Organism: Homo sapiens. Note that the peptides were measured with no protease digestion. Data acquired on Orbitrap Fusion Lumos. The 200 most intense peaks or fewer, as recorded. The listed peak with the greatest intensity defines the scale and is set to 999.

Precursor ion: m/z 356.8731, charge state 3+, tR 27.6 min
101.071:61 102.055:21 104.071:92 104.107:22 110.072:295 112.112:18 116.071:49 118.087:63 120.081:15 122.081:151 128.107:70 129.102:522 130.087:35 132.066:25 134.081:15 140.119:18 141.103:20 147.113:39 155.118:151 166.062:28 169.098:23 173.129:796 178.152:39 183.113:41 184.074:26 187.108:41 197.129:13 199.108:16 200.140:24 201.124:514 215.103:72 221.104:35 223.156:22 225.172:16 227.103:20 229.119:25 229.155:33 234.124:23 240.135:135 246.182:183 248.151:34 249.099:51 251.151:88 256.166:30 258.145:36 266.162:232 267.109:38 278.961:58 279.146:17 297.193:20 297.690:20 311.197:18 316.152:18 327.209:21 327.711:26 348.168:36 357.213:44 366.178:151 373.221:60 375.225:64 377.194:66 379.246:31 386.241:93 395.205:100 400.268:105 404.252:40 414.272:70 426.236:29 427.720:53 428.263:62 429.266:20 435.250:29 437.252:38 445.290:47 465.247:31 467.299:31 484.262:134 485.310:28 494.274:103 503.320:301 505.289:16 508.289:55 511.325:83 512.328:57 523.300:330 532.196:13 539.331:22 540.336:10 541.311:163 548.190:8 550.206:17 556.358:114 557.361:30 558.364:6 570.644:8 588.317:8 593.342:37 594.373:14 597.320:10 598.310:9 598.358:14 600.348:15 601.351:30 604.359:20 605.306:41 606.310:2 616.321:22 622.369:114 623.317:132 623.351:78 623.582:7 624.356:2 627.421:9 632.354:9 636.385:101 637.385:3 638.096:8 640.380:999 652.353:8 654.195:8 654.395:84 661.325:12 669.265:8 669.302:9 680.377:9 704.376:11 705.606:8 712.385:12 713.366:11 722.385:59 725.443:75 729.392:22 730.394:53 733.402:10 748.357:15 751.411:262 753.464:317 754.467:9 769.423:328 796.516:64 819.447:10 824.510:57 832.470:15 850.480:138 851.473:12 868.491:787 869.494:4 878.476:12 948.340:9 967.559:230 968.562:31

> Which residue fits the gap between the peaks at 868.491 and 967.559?
The spacing comes out at 99.068. That corresponds to valine (V), residue mass 99.068.

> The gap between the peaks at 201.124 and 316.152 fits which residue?
Between the peaks lies a gap of 115.028, matching aspartate (D), for which the residue mass is 115.027.

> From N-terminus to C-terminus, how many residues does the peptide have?
A total of 9 residues.

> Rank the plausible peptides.
* TVDIHKEKV (confidence 0.99)

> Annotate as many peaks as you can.
immonium E 102.055, immonium H 110.072, y1 118.087, a2 173.129, b2-H2O 183.113, int(VD-CO) 187.108, b2 201.124, int(VD) 215.103, int(IH-CO) 223.156, int(DI) 229.119, y2-NH3 229.155, int(KE-H2O) 240.135, y2 246.182, int(IH) 251.151, int(KE) 258.145, int(HK) 266.162, b3 316.152, y3-H2O 357.213, int(DIH) 366.178, y3 375.225, int(HKE-H2O) 377.194, int(IHK) 379.246, int(KEK) 386.241, int(HKE) 395.205, y7-NH3 2+ 426.236, int(VDIH) 465.247, y4-H2O 485.310, int(DIHK) 494.274, y4 503.320, int(IHKE) 508.289, int(HKEK) 523.300, y5-H2O 622.369, y5-NH3 623.351, y5-NH3 M+1 624.356, y5 640.380, y6 753.464, y6 M+1 754.467, y7-H2O 850.480, y7 868.491, y7 M+1 869.494, y8 967.559, y8 M+1 968.562

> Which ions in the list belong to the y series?
y1, y2, y3, y4, y5, y6, y7 and y8.